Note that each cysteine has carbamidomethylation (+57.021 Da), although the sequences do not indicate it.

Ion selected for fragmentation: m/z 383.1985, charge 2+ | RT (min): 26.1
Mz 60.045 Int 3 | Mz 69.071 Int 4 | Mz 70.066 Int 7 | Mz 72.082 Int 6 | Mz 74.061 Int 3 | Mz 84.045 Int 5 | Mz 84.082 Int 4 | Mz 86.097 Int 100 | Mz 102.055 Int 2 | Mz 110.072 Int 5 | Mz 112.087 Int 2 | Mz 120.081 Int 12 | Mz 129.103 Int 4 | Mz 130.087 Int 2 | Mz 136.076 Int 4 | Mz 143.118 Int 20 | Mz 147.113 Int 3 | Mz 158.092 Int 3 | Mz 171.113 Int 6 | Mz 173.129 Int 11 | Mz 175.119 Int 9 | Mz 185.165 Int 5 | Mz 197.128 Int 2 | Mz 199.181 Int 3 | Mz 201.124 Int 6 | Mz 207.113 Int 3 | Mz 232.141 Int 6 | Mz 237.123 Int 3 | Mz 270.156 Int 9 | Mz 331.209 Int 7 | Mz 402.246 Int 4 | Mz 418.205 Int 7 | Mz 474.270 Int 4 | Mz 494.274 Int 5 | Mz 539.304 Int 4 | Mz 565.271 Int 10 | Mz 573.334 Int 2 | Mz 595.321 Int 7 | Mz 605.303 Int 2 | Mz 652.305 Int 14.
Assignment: ISFGEGR
Conf.: 0.99
Could also be: none
Residues whose order the peaks leave open: G4-E5
Fragment annotation:
Mz 60.045 Int 3 imm S | Mz 69.071 Int 4 n/a | Mz 70.066 Int 7 n/a | Mz 72.082 Int 6 n/a | Mz 74.061 Int 3 n/a | Mz 84.045 Int 5 imm E-18 | Mz 84.082 Int 4 n/a | Mz 86.097 Int 100 imm L/I | Mz 102.055 Int 2 imm E | Mz 110.072 Int 5 n/a | Mz 112.087 Int 2 imm R-17 | Mz 120.081 Int 12 imm F | Mz 129.103 Int 4 n/a | Mz 130.087 Int 2 n/a | Mz 136.076 Int 4 n/a | Mz 143.118 Int 20 n/a | Mz 147.113 Int 3 n/a | Mz 158.092 Int 3 y1-17 | Mz 171.113 Int 6 n/a | Mz 173.129 Int 11 a2 | Mz 175.119 Int 9 y1 | Mz 185.165 Int 5 n/a | Mz 197.128 Int 2 n/a | Mz 199.181 Int 3 n/a | Mz 201.124 Int 6 b2 | Mz 207.113 Int 3 n/a | Mz 232.141 Int 6 y2 | Mz 237.123 Int 3 n/a | Mz 270.156 Int 9 n/a | Mz 331.209 Int 7 n/a | Mz 402.246 Int 4 n/a | Mz 418.205 Int 7 y4 | Mz 474.270 Int 4 n/a | Mz 494.274 Int 5 n/a | Mz 539.304 Int 4 n/a | Mz 565.271 Int 10 y5 | Mz 573.334 Int 2 n/a | Mz 595.321 Int 7 n/a | Mz 605.303 Int 2 n/a | Mz 652.305 Int 14 y6.

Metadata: Organism of origin: Paracoccus denitrificans PD1222. Mid-exponential cells in minimal medium with succinate or glycolate; SDS lysis with heat and sonication, TCEP reduction, iodoacetamide alkylation, SP3 cleanup, trypsin digestion, C18 desalting; LC-MS/MS on Q Exactive. Conditions of this sample: strain: PD1222; material: cells; time: mid-exponential phase; extract: SDS lysate, tryptic peptides (SP3). Proteins were cut into peptides with trypsin. MS/MS acquired on Q Exactive.